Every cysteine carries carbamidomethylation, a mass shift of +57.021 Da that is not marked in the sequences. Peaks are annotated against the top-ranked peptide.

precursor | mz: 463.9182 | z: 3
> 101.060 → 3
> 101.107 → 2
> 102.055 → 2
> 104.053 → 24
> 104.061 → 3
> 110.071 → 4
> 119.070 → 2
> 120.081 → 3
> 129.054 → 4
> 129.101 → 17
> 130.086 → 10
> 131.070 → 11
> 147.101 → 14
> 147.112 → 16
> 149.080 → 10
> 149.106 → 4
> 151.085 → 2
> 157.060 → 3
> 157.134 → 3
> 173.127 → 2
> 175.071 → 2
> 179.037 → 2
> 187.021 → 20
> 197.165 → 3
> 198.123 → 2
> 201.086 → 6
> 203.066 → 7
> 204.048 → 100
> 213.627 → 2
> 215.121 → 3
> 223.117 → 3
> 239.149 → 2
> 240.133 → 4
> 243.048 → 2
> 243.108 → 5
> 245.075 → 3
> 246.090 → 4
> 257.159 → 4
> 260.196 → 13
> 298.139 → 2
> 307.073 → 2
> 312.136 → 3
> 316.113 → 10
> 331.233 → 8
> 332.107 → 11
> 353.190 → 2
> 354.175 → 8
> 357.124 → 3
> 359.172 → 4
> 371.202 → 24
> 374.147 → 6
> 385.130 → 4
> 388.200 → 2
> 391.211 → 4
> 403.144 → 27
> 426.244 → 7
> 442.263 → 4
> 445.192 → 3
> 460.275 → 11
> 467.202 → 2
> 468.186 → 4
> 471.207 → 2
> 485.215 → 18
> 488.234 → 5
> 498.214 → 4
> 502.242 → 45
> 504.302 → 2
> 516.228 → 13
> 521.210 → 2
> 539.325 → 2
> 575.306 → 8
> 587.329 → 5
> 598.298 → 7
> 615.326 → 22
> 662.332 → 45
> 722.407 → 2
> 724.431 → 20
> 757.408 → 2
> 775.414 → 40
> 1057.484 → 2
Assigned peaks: 147.112 -> y1 +K; 260.196 -> y2 +I; 331.233 -> y3 +A; 460.275 -> y4 +E; 575.306 -> y5 +D; 662.332 -> y6 +S; 775.414 -> y7 +L; 257.159 -> b2 +KQ; 371.202 -> b3 +N; 502.242 -> b4 +M; 615.326 -> b5 +I; 129.101 -> y1-H2O; 130.086 -> y1-NH3; 442.263 -> y4-H2O; 757.408 -> y7-H2O; 239.149 -> b2-H2O; 240.133 -> b2-NH3; 120.081 -> b2-H2O++; 353.190 -> b3-H2O; 354.175 -> b3-NH3; 485.215 -> b4-NH3; 243.108 -> b4-NH3++; 598.298 -> b5-NH3; 101.107 -> a1; 587.329 -> a5; 175.071 -> internal SD-CO; 201.086 -> internal EA; 203.066 -> internal SD; 245.075 -> internal DE; 246.090 -> internal NM; 316.113 -> internal DEA; 332.107 -> internal SDE; 359.172 -> internal NMI; 374.147 -> internal QNM; 403.144 -> internal SDEA; 445.192 -> internal LSDE; 102.055 -> immonium E; 104.053 -> immonium M
Match: KQNMILSDEAIK - 0.99
Chemical formula: C59H104N16O20S | Monoisotopic mass: 1388.7334 Da | Precursor mass error: -0.4 ppm | Cleavages seen: 10 of 11 | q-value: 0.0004 | Protein: Transport and Golgi organization protein 1 homolog (MIA3, Q5JRA6) | Species: Homo sapiens | Order not shown by the fragments: K1-Q2

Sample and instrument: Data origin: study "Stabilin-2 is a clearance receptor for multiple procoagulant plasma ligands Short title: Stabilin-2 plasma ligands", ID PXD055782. The analysed material came from Homo sapiens. Sample conditions: material: cultured cells incubated with human plasma; treatment: human plasma and biotin (TurboID proximity labeling); extract: streptavidin pull-down of biotinylated proteins. Protease for the digest: trypsin. Mass spectrometer Q Exactive, fragmentation HCD.